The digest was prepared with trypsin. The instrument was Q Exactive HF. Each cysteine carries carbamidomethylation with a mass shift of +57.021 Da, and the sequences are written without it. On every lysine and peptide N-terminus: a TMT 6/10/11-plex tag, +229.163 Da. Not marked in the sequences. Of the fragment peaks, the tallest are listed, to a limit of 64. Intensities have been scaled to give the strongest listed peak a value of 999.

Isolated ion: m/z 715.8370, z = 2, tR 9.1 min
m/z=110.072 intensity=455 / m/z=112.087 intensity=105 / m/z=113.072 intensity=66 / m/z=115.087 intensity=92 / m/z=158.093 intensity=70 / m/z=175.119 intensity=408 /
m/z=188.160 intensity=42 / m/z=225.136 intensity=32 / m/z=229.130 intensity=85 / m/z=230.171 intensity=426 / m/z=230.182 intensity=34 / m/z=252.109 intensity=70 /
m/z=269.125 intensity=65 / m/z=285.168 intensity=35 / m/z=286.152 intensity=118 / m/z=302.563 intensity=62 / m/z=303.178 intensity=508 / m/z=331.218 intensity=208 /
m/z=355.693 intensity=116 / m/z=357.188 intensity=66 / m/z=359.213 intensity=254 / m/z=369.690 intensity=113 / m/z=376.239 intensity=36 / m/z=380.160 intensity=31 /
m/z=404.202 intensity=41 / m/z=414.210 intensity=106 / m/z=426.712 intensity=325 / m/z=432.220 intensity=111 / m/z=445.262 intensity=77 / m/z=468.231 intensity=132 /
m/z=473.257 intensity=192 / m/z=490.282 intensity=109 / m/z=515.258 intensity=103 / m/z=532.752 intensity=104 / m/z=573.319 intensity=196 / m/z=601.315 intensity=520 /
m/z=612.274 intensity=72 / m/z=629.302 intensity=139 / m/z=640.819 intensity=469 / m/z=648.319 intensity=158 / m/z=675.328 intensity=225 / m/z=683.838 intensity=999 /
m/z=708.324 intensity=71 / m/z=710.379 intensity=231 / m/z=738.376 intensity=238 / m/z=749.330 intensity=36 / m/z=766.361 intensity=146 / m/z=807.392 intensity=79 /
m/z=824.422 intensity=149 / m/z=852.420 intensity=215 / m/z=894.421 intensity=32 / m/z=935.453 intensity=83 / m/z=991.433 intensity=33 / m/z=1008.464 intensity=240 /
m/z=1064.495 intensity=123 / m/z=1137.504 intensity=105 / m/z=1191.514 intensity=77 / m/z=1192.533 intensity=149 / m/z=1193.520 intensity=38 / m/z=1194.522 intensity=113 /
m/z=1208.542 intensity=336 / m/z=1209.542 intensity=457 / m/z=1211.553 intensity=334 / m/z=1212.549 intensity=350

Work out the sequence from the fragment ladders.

A precursor at m/z 715.8370 with charge 2+ means a neutral mass of 1429.659 Da.

Here is the y series, read from the C-terminus and starting from water plus a proton (19.018):
y1 175.119: +156.101 = R
y2 303.178: +128.059 = Q
y3 432.220: +129.042 = E
Spacing between the final y ion and MH+: 998.45 = a gap of unknown composition

b-ion series, N-terminus onward, starting at 1.007 (a proton):
b1 359.213: +358.206 = E with the terminal +229.16
b2 473.257: +114.044 = N
b3 601.315: +128.058 = Q
b4 738.376: +137.061 = H
b5 852.420: +114.044 = N

From b 852.420, y 432.220 and the neutral mass: 147.03 = M(+15.99)

Result: ENQHNM[Oxidation]EQR, 1429.657 Da (calculated).

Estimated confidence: 99%
Interpreted peaks: {"683.838": "parent-64^2", "601.315": "b(3)", "303.178": "y(2)", "110.072": "immonium H", "230.171": "tag ion", "175.119": "y(1)", "426.712": "b(5)^2", "359.213": "b(1)", "1008.464": "y(8)-64", "738.376": "b(4)", "710.379": "a(4)", "852.420": "b(5)", "331.218": "a(1)", "573.319": "a(3)", "473.257": "b(2)", "824.422": "a(5)", "766.361": "y(6)-64", "629.302": "y(5)-64", "1064.495": "b(7)-64", "286.152": "y(2)-17", "369.690": "b(4)^2", "432.220": "y(3)", "414.210": "y(3)-18", "112.087": "immonium R-17", "515.258": "y(4)-64", "935.453": "b(6)-64", "445.262": "a(2)", "158.093": "y(1)-17", "285.168": "y(2)-18", "894.421": "y(7)-64"}